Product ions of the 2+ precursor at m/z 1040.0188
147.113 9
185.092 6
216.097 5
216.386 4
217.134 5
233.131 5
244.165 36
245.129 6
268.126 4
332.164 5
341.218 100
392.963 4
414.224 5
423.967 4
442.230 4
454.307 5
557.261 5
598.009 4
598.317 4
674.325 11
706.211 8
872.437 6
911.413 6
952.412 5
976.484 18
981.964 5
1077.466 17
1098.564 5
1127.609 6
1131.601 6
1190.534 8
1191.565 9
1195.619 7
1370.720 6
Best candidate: FPSTGVDTM[+15.9949]PYWNLLPPK
Reliability: 90%
Modified residues: oxidation on M9 | Elemental formula: C98H143N21O27S | Precursor error: +2.3 ppm | Cleavages seen: 7 of 17 | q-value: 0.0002 | Source protein: Mediator of RNA polymerase II transcription subunit 24 (MED24, O75448) | Residues: 687-704 | Species: Homo sapiens | Neutral mass: 2078.023 Da
Peaks accounted for: 147.113 is y1, 185.092 is internal PS, 217.134 is a2, 244.165 is y2, 245.129 is b2, 332.164 is b3, 341.218 is y3, 442.230 is internal PSTGV, 454.307 is y4, 557.261 is internal PSTGVD, 952.412 is b9, 1127.609 is y9

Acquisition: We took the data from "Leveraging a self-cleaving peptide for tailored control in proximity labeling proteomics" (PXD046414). The sample derives from Homo sapiens. Conditions of this sample: material: cells; extract: streptavidin pull-down of biotinylated proteins. For digestion, trypsin was used. MS instrument: Q Exactive HF. Fragments with a clear isotope pattern were recalculated as singly charged ions.